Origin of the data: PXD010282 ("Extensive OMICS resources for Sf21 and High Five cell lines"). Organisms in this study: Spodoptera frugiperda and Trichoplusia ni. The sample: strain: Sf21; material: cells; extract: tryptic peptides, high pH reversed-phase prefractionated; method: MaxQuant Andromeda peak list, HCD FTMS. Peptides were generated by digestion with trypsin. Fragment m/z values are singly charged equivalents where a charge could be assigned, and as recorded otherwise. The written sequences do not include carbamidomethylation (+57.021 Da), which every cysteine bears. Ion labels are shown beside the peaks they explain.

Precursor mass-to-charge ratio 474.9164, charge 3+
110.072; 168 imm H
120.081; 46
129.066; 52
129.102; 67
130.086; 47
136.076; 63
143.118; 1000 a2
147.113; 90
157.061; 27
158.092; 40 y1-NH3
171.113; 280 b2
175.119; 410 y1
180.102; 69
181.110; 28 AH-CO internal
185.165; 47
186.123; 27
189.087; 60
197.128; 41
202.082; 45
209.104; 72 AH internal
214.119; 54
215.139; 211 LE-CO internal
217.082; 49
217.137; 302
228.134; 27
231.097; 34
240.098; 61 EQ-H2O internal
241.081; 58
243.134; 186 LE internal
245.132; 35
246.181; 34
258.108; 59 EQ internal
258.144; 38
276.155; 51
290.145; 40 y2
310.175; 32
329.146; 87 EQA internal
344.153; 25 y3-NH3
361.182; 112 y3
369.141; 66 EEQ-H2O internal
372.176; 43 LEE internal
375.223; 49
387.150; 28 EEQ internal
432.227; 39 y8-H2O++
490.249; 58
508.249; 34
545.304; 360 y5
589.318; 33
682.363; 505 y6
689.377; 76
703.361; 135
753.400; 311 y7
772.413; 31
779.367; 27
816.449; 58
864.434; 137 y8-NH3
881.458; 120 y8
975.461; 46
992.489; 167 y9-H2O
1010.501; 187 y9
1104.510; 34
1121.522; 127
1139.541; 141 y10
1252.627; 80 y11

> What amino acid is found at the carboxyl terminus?
The residue is arginine (R).

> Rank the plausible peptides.
AVLEEQAHALADR (confidence 0.99)

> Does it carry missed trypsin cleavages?
Zero.

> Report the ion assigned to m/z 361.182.
m/z 361.182: y3, the last 3 residues (ADR), charge 1+.

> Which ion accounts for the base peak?
The peak at m/z 143.118 comes from a2, that is, the first 2 residues (AV), charge 1+, minus CO.